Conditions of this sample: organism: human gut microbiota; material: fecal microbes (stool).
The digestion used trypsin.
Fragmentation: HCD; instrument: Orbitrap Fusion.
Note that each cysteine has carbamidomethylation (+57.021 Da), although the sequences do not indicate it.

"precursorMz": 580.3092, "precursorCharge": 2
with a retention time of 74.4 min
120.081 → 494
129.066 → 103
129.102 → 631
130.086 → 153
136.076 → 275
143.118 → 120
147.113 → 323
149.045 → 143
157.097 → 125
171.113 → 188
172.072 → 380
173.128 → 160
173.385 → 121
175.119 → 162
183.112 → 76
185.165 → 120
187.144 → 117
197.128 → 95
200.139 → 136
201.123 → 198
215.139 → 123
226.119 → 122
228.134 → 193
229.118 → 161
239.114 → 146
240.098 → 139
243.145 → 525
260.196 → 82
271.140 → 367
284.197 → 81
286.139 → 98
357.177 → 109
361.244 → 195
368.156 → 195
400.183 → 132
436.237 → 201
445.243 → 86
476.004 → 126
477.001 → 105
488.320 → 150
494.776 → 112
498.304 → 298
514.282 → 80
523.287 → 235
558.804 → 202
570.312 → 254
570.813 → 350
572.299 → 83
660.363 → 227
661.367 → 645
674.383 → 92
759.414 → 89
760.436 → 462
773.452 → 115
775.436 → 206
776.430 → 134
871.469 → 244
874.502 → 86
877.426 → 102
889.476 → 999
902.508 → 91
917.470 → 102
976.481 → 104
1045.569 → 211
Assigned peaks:
y1-H2O+ 129.102
y1-NH3+ 130.086
imm(Y) 136.076
y1+ 147.113
int(GV) 157.097
b2+ 172.072
int(TL-CO) 187.144
int(TL-H2O) 197.128
int(VE-CO) 201.123
int(TL) 215.139
int(VE) 229.118
int(HT) 239.114
a3+ 243.145
y2+ 260.196
b3+ 271.140
int(GVE) 286.139
y3+ 361.244
b4+ 400.183
y7-H2O++ 436.237
y7++ 445.243
y8++ 494.776
y4+ 498.304
y9-H2O++ 514.282
y9++ 523.287
y5+ 661.367
y6+ 760.436
y7-H2O+ 871.469
y7+ 889.476
y9+ 1045.569
Plausible peptides:
1) (carb)-AGVEVYHTLK (90%)
Elemental formula: C52H82N14O16
Monoisotopic mass: 1158.6033 Da
Share of listed intensity explained: 59%
Backbone bonds with an ion: 9 of 9
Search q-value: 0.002
Neutral mass: 1158.604 Da
Residues whose order the peaks leave open: none